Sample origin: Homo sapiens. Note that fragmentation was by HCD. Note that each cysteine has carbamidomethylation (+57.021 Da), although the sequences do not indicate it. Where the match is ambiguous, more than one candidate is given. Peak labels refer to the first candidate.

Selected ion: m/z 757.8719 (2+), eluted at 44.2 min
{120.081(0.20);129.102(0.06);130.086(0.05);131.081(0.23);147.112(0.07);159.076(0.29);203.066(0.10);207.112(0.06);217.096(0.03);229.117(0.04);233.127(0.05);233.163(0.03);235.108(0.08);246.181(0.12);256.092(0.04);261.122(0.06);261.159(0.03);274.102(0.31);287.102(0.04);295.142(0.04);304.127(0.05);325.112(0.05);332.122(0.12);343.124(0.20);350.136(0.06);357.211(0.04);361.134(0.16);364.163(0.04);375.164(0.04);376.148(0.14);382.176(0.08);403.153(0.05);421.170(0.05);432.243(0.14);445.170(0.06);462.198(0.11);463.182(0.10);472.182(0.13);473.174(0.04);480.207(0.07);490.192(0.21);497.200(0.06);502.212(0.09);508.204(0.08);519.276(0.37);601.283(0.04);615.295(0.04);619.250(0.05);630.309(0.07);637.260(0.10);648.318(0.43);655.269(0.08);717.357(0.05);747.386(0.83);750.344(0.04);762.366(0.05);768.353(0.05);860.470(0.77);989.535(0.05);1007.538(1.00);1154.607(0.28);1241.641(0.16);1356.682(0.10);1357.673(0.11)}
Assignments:
y(1): 147.11
y(2): 246.18
y(4): 432.24
y(5): 519.28
y(6): 648.32
y(7): 747.39
y(8): 860.47
y(9): 1007.54
y(10): 1154.61
y(11): 1241.64
b(2): 159.08
b(3): 274.10
b(4): 361.13
b(5): 508.20
b(6): 655.27
b(7): 768.35
y(1)-18: 129.10
y(1)-17: 130.09
y(3)-18: 357.21
y(6)-18: 630.31
y(9)-18: 989.54
b(3)-18: 256.09
b(4)-18: 343.12
b(5)-18: 490.19
b(6)-18: 637.26
b(7)-18: 750.34
a(2): 131.08
a(5): 480.21
internal DS: 203.07
internal SF-28: 207.11
internal SF-18: 217.10
internal VE: 229.12
internal FI-28: 233.16
internal SF: 235.11
internal FI: 261.16
internal FF: 295.14
internal DSF-18: 332.12
internal DSF: 350.14
internal SFF-18: 364.16
internal SFF: 382.18
internal ADSF: 421.17
internal DSFF: 497.20
Imm-F: 120.08
Best hit: SADSFFIVESGEVK [0.99]
Modifications: none; Chemical formula: C68H103N15O24; Calculated monoisotopic mass: 1513.7300 Da; Matched intensity: 83%; Cleavages seen: 11 of 13; From protein: cAMP-dependent protein kinase type II-beta regulatory subunit (PRKAR2B, P31323); Protein's organism: Homo sapiens; Order not fixed by the main ion series: S1-A2, G11-E12